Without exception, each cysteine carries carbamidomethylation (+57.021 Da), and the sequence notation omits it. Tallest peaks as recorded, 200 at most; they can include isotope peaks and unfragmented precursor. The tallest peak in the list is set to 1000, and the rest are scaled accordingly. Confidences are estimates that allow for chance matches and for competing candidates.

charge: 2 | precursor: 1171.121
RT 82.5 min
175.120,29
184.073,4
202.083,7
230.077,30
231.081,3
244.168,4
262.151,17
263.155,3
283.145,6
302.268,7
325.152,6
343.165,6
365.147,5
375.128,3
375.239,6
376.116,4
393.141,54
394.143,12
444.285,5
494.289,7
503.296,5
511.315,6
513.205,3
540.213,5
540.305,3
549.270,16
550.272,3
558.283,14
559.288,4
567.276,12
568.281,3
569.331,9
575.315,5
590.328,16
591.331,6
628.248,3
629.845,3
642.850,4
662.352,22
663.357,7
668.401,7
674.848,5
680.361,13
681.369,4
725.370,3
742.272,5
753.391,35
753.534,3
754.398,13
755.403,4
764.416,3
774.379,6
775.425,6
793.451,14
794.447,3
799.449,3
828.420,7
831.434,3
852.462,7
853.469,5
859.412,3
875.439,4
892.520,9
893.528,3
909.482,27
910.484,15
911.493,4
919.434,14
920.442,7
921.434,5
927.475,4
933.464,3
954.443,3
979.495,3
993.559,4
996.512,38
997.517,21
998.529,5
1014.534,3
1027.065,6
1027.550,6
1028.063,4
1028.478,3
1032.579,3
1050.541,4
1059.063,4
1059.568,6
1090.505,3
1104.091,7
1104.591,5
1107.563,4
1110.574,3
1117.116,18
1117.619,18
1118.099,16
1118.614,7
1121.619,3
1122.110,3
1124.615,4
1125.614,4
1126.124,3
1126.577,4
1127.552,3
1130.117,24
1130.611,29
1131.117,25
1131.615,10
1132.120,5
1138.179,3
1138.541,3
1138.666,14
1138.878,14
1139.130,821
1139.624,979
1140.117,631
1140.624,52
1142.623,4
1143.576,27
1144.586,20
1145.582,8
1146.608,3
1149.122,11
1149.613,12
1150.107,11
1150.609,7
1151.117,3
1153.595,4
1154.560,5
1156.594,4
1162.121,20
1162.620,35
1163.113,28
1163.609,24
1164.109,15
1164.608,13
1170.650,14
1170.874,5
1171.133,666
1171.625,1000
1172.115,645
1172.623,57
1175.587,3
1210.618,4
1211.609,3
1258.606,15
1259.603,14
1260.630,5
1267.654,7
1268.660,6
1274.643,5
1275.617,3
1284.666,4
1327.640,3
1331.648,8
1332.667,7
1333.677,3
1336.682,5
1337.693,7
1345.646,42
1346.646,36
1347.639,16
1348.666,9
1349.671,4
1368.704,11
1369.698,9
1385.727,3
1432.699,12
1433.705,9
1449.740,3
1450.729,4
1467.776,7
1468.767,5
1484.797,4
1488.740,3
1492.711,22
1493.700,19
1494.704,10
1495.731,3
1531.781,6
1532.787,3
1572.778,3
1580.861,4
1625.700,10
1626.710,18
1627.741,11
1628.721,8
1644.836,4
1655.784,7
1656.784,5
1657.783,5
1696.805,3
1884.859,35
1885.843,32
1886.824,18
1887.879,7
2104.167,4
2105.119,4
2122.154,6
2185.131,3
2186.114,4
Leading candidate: [Gln->pyro-Glu]-QLPSGTLLVTGPYSVNGVPM[Oxidation]RR [very likely, 90%]
Chemical formula: C103H169N29O31S | Share of listed intensity explained: 44% | Bonds covered: 8 of 21 | Protein match: 60S ribosomal protein L6 (Esi_0055_0025, D7G468) | Residues: 61-82 | Organism: Ectocarpus siliculosus
Matched peaks:
  175.12 y(1)
  549.27 b(6)-18
  550.27 b(6)-18 13C
  558.28 y(4)-17
  559.29 y(4)-17 13C
  567.28 b(6)
  568.28 b(6) 13C
  575.32 y(4)
  662.35 b(7)-18
  663.36 b(7)-18 13C
  674.85 y(12)^2
  680.36 b(7)
  681.37 b(7) 13C
  725.37 y(13)^2
  775.43 b(8)-18
  793.45 b(8)
  799.45 y(15)-64^2
  828.42 y(7)-17
  831.43 y(15)^2
  892.52 b(9)
  893.53 b(9) 13C
  927.48 y(8)-17
  993.56 b(10)
  1014.53 y(9)-17
  1027.07 y(20)-64^2
  1032.58 b(11)-18
  1050.54 y(20)-17^2
  1059.06 y(20)^2
  1059.57 y(20)^2 13C
  1130.61 y(10)-64
  1131.62 y(10)-64 13C
  1139.13 parent-64^2
  1139.62 parent-64^2 13C
  1140.12 parent-64^2 13C2
  1140.62 parent-64^2 13C3
  1162.12 parent-18^2
  1162.62 parent-17^2
  1163.11 parent-17^2 13C
  1163.61 parent-17^2 13C2
  1164.11 parent-17^2 13C3
  1274.64 y(11)-17
  1331.65 y(12)-17
  1348.67 y(12)
  1349.67 y(12) 13C
  1385.73 y(13)-64
  1432.70 y(13)-17
  1433.71 y(13)-17 13C
  1449.74 y(13)
  1484.80 y(14)-64
  1531.78 y(14)-17
  1532.79 y(14)-17 13C
  1644.84 y(15)-17

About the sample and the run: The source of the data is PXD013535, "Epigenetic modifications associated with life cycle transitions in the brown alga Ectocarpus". The biological material was derived from Ectocarpus siliculosus. Sample details: strain: Ec32; material: histones from isolated nuclei; extract: acid-extracted histones, SDS-PAGE gel band, protease digest. Peptides were produced with trypsin as the protease. Instrument: Q Exactive HF-X (fragmentation by HCD).